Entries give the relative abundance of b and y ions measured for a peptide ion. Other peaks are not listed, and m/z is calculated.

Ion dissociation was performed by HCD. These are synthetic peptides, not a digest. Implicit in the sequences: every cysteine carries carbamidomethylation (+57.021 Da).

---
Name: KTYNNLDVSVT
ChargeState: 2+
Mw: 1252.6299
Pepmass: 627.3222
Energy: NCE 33
peaks:
  - mz: 849.410
    intensity: 100
    label: "b7"
  - mz: 120.066
    intensity: 98
    label: "y1"
  - mz: 1035.510
    intensity: 52
    label: "b9"
  - mz: 219.134
    intensity: 50
    label: "y2"
  - mz: 734.383
    intensity: 44
    label: "b6"
  - mz: 621.299
    intensity: 40
    label: "b5"
  - mz: 948.479
    intensity: 35
    label: "b8"
  - mz: 425.209
    intensity: 27
    label: "b7++"
  - mz: 518.259
    intensity: 17
    label: "b9++"
  - mz: 230.150
    intensity: 10
    label: "b2"
  - mz: 367.695
    intensity: 10
    label: "b6++"
  - mz: 393.213
    intensity: 8
    label: "b3"
  - mz: 507.256
    intensity: 8
    label: "b4"
  - mz: 1134.579
    intensity: 8
    label: "b10"
  - mz: 311.153
    intensity: 6
    label: "b5++"
  - mz: 306.166
    intensity: 4
    label: "y3"
  - mz: 474.743
    intensity: 4
    label: "b8++"
  - mz: 567.793
    intensity: 4
    label: "b10++"

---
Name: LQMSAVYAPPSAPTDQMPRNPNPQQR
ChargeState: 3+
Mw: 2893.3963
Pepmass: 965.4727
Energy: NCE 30
peaks:
  - mz: 1015.995
    intensity: 100
    label: "y18++"
  - mz: 1133.045
    intensity: 34
    label: "y20++"
  - mz: 1051.513
    intensity: 26
    label: "y19++"
  - mz: 683.344
    intensity: 15
    label: "y11++"
  - mz: 242.150
    intensity: 13
    label: "b2"
  - mz: 1182.579
    intensity: 12
    label: "y21++"
  - mz: 967.469
    intensity: 6
    label: "y17++"
  - mz: 1218.098
    intensity: 4
    label: "y22++"
  - mz: 1261.614
    intensity: 4
    label: "y23++"
  - mz: 1327.134
    intensity: 4
    label: "y24++"
  - mz: 531.260
    intensity: 3
    label: "b5"
  - mz: 630.328
    intensity: 3
    label: "b6"
  - mz: 839.908
    intensity: 3
    label: "y14++"
  - mz: 864.428
    intensity: 3
    label: "b8"
  - mz: 918.942
    intensity: 3
    label: "y16++"
  - mz: 1184.065
    intensity: 3
    label: "b22++"
  - mz: 1365.680
    intensity: 3
    label: "y11"
  - mz: 175.119
    intensity: 2
    label: "y1"
  - mz: 373.190
    intensity: 2
    label: "b3"
  - mz: 739.385
    intensity: 2
    label: "y6"
  - mz: 793.391
    intensity: 2
    label: "b7"
  - mz: 460.222
    intensity: 1
    label: "b4"
  - mz: 528.289
    intensity: 1
    label: "y4"

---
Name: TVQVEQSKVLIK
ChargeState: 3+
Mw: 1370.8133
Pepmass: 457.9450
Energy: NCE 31
peaks:
  - mz: 147.113
    intensity: 100
    label: "y1"
  - mz: 201.123
    intensity: 69
    label: "b2"
  - mz: 944.578
    intensity: 54
    label: "y8"
  - mz: 586.356
    intensity: 50
    label: "y10++"
  - mz: 522.327
    intensity: 46
    label: "y9++"
  - mz: 260.197
    intensity: 38
    label: "y2"
  - mz: 687.476
    intensity: 31
    label: "y6"
  - mz: 815.535
    intensity: 27
    label: "y7"
  - mz: 373.281
    intensity: 19
    label: "y3"
  - mz: 472.792
    intensity: 19
    label: "y8++"
  - mz: 472.349
    intensity: 15
    label: "y4"
  - mz: 1043.646
    intensity: 12
    label: "y9"
  - mz: 329.182
    intensity: 8
    label: "b3"
  - mz: 408.271
    intensity: 8
    label: "y7++"
  - mz: 600.444
    intensity: 8
    label: "y5"
  - mz: 635.890
    intensity: 8
    label: "y11++"

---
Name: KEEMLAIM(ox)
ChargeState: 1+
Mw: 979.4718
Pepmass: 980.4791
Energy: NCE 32
peaks:
  - mz: 702.349
    intensity: 100
    label: "b6"
  - mz: 815.433
    intensity: 62
    label: "b7"
  - mz: 631.312
    intensity: 56
    label: "b5"
  - mz: 518.228
    intensity: 26
    label: "b4"
  - mz: 279.137
    intensity: 23
    label: "y2"
  - mz: 258.145
    intensity: 19
    label: "b2"
  - mz: 166.053
    intensity: 18
    label: "y1"
  - mz: 387.187
    intensity: 17
    label: "b3"
  - mz: 463.258
    intensity: 9
    label: "y4"
  - mz: 350.174
    intensity: 6
    label: "y3"
  - mz: 594.299
    intensity: 3
    label: "y5"

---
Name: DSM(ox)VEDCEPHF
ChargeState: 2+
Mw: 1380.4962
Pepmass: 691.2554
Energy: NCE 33
peaks:
  - mz: 400.198
    intensity: 100
    label: "y3"
  - mz: 350.102
    intensity: 72
    label: "b3"
  - mz: 933.341
    intensity: 41
    label: "y7"
  - mz: 303.145
    intensity: 27
    label: "y2"
  - mz: 804.298
    intensity: 26
    label: "y6"
  - mz: 1032.409
    intensity: 23
    label: "y8"
  - mz: 689.271
    intensity: 18
    label: "y5"
  - mz: 166.086
    intensity: 8
    label: "y1"
  - mz: 203.066
    intensity: 7
    label: "b2"
  - mz: 449.170
    intensity: 6
    label: "b4"
  - mz: 529.241
    intensity: 5
    label: "y4"
  - mz: 578.213
    intensity: 2
    label: "b5"
  - mz: 590.226
    intensity: 2
    label: "y9++"